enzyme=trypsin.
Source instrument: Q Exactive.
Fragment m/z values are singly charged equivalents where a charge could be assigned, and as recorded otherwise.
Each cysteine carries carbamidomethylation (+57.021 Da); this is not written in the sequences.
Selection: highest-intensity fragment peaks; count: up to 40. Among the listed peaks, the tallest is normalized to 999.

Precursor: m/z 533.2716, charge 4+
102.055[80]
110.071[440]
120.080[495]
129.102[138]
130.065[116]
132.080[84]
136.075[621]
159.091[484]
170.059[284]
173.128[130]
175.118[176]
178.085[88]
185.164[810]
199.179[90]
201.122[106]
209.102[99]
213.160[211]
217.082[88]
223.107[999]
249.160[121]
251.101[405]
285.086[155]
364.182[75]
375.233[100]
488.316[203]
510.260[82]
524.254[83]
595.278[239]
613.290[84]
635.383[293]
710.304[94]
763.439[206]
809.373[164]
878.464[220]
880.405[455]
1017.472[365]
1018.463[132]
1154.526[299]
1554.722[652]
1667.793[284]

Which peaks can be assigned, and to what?
102.055: E immonium; 110.071: H immonium; 136.075: Y immonium; 173.128: internal LS-28; 175.118: y1; 185.164: a2; 201.122: internal LS; 209.102: internal AH; 213.160: b2; 217.082: internal SE; 223.107: internal SY-28; 251.101: internal SY; 364.182: internal LSY; 595.278: y4; 613.290: y10^2; 710.304: y5; 809.373: y6; 880.405: y7; 1017.472: y8; 1154.526: y9; 1554.722: y13; 1667.793: y14

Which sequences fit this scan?
VLSYISEIAHHAVDEQYR
Conf.: very strong, 99%
Close rivals: -

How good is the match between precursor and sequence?
The deviation from the calculated m/z of 533.2708 is +1.5 ppm.